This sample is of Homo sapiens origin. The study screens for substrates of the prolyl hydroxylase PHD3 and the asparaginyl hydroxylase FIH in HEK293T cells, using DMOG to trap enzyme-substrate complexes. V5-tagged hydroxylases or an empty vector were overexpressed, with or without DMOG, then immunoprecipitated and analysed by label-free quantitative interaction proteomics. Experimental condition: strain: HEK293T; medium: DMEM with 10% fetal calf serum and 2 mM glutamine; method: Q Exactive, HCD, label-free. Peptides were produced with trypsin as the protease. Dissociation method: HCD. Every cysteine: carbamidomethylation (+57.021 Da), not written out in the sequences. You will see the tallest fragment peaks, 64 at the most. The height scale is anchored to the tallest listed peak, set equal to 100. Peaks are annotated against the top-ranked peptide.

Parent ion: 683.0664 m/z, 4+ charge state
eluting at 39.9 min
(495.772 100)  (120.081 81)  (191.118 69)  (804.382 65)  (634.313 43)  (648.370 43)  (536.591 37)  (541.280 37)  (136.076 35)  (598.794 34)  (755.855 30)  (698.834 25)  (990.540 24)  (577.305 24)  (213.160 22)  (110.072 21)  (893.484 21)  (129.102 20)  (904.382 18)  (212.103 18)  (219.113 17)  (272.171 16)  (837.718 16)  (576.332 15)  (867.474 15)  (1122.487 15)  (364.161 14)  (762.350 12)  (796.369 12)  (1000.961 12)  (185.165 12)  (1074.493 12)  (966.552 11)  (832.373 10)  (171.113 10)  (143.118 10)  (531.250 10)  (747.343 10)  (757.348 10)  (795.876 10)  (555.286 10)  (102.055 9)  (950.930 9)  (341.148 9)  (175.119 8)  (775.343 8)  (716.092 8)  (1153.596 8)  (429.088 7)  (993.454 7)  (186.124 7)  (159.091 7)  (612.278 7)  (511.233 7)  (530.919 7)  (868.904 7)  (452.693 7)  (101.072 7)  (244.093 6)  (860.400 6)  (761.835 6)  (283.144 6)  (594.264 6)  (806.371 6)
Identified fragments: 175.119 [y(1)], 272.171 [y(2)], 541.280 [y(9)^2], 598.794 [y(10)^2], 634.313 [y(11)^2], 698.834 [y(12)^2], 755.855 [y(13)^2], 804.382 [y(14)^2], 536.591 [y(14)^3], 868.904 [y(15)^2], 1000.961 [y(17)^2], 1074.493 [y(18)^2], 762.350 [y(19)^3], 837.718 [y(21)^3], 219.113 [b(2)], 993.454 [b(8)], 1122.487 [b(9)], 747.343 [y(13)-17^2], 795.876 [y(14)-17^2], 191.118 [a(2)], 212.103 [internal PN], 244.093 [internal NE], 341.148 [internal EPN], 364.161 [internal PEH], 511.233 [internal FPEH], 612.278 [internal PEHFT], 775.343 [internal PEHFTY], 101.072 [Imm-Q], 102.055 [Imm-E], 110.072 [Imm-H], 120.081 [Imm-F], 136.076 [Imm-Y]
Likeliest peptide: AFPEHFTYEPNEADAAQGYRYPR (0.99)
PTMs: none | Theoretical neutral mass: 2728.2306 Da | Precursor error: +2.1 ppm | Share of listed intensity explained: 59% | Bonds covered: 13 of 22 | Source protein: Glycogen [starch] synthase, muscle (GYS1, P13807) | Stretches of unproven order: A1-F2, P3-E4, T7-Y8, A15-Y21